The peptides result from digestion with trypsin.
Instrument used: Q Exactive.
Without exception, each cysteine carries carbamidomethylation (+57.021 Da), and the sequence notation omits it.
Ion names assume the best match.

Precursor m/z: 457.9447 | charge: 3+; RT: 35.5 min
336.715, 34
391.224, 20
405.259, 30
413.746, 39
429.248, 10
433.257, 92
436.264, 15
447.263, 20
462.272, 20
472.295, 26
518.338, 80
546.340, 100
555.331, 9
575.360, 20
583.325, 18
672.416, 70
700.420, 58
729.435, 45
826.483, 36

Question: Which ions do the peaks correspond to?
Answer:
  546.340 b4
  433.257 b3
  672.416 y6
  700.420 b6
  729.435 y7
  413.746 y8^2
  826.483 y8
  405.259 a3
  447.263 b8-NH3^2
  575.360 y5
  462.272 y4
  583.325 PGPLAF internal
  429.248 PLAF internal

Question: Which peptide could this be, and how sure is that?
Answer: RLYIPGPLAFPK - firm

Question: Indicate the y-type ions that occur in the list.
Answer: y4, y5, y6, y7 and y8.

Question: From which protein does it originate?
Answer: Peptidyl-prolyl cis-trans isomerase FKBP16-3, chloroplastic (FKBP16-3, O22870), residues 178 to 189; it is shared, with other genes numbering 2.

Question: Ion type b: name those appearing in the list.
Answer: b3, b4 and b6.